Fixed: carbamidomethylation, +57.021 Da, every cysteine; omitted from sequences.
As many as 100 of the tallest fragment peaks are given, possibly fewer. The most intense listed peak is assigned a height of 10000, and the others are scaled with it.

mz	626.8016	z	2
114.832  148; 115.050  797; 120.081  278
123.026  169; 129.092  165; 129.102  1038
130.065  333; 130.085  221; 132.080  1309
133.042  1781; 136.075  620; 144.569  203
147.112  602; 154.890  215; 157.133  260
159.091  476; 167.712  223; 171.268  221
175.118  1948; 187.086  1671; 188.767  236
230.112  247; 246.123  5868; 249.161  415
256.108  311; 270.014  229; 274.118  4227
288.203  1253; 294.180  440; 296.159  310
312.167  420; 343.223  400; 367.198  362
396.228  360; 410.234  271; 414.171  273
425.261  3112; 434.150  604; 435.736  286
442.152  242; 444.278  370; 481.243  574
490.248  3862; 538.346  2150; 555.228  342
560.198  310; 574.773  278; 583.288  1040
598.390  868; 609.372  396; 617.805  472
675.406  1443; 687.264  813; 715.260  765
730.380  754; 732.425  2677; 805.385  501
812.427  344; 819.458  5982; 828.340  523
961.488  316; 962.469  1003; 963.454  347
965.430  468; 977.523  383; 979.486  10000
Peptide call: SWCSGHLHLR (confidence 99%)
Modifications: only the fixed ones; Precursor error: -3.6 ppm; Matched intensity: 75%; Backbone bonds with an ion: 9 of 9; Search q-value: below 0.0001; From protein: Patatin-like phospholipase domain-containing protein 6 (PNPLA6, Q8IY17); Species: Homo sapiens; Measured neutral mass: 1251.589 Da; Residues the ladder does not order: none
Interpreted peaks: immonium C(cam) at 133.042; immonium W at 159.091; y1 at 175.118; a2 at 246.123; b2-H2O at 256.108; b2 at 274.118; y2 at 288.203; y7++ at 410.234; y3 at 425.261; b3 at 434.150; int(CSGH) at 442.152; y8-H2O++ at 481.243; y8++ at 490.248; y4 at 538.346; b5-H2O at 560.198; y9-NH3++ at 574.773; y9++ at 583.288; prec-H2O++ at 617.805; y5 at 675.406; a6 at 687.264; b6 at 715.260; y6 at 732.425; y7 at 819.458; b7 at 828.340; y8-H2O at 961.488; y8-NH3 at 962.469; y8 at 979.486

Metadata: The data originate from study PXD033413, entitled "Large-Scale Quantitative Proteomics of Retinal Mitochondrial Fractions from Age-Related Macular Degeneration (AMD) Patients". The origin of the sample is Homo sapiens. The peptides result from digestion with trypsin. Instrument | Orbitrap Fusion Lumos.